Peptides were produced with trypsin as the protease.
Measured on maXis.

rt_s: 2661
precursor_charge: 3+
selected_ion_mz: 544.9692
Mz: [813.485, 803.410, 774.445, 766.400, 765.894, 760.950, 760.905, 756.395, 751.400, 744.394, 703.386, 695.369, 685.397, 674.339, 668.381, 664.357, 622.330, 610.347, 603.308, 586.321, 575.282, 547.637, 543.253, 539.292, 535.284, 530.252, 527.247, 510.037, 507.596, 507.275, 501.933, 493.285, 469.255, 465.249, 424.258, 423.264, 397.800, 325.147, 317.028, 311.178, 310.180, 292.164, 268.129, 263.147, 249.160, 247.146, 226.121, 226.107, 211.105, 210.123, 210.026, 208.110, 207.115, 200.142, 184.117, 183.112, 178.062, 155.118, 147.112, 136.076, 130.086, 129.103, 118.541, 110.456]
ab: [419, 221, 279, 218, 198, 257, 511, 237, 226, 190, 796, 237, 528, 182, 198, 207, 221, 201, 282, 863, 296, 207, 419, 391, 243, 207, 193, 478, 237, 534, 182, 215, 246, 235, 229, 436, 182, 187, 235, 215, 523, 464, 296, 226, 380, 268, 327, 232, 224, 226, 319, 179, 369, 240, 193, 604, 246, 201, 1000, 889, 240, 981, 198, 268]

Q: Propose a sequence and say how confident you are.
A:
  LNKAETYKVYIYK, probability 0.99

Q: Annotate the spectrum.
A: 129.10 = y1-H2O, 130.09 = y1-NH3, 136.08 = immonium Y, 147.11 = y1, 200.14 = a2, 210.12 = b2-H2O, 211.11 = b2-NH3, 292.16 = y2-H2O, 310.18 = y2, 423.26 = y3, 507.28 = y12 3+, 539.29 = y8 2+, 586.32 = y4, 685.40 = y5, 703.39 = y11 2+, 751.40 = y12-H2O 2+, 813.49 = y6